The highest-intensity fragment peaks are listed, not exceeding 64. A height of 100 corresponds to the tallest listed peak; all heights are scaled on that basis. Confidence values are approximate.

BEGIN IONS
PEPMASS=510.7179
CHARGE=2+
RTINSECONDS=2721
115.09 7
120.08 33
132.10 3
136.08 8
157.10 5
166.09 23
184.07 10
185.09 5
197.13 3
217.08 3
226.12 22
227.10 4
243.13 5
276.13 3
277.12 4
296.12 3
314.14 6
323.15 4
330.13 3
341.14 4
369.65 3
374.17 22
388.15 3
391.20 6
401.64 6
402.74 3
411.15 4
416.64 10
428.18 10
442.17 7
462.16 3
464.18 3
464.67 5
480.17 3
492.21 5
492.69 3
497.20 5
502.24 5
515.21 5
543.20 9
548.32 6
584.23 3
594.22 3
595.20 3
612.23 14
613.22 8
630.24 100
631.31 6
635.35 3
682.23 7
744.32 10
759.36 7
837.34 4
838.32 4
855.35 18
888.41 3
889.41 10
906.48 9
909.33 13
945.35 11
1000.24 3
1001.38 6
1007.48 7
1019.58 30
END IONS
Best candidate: SPENSDPQF
Estimated probability: 98%
Modified residues: none; Molecular formula: C43H61N11O18; Precursor mass error: +1.6 ppm; Species: Homo sapiens
Labelled peaks: [(120.08, "immonium F"), (157.10, "a(2)+"), (166.09, "y(1)+"), (185.09, "b(2)+"), (226.12, "internal PQ"), (227.10, "internal PE"), (276.13, "y(2)-H2O+"), (277.12, "y(2)-NH3+"), (296.12, "b(3)-H2O+"), (314.14, "b(3)+"), (341.14, "internal PEN"), (374.17, "y(3)-NH3+"), (391.20, "y(3)+"), (411.15, "b(4)-NH3+"), (428.18, "b(4)+"), (497.20, "b(5)-H2O+"), (515.21, "b(5)+"), (543.20, "internal PENSD"), (612.23, "b(6)-H2O+"), (613.22, "b(6)-NH3+"), (630.24, "b(6)+"), (837.34, "b(8)-H2O+"), (838.32, "b(8)-NH3+"), (855.35, "b(8)+")]

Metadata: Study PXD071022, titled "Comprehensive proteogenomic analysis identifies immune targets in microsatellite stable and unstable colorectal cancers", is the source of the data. Taxon: Homo sapiens. Sample conditions: material: primary tumor tissue (large intestine); clinical group: colorectal adenocarcinoma; extract: HLA class I peptides (W6/32 immunoprecipitation). Enzyme: none (no digestion step). Acquisition was done on Orbitrap Ascend.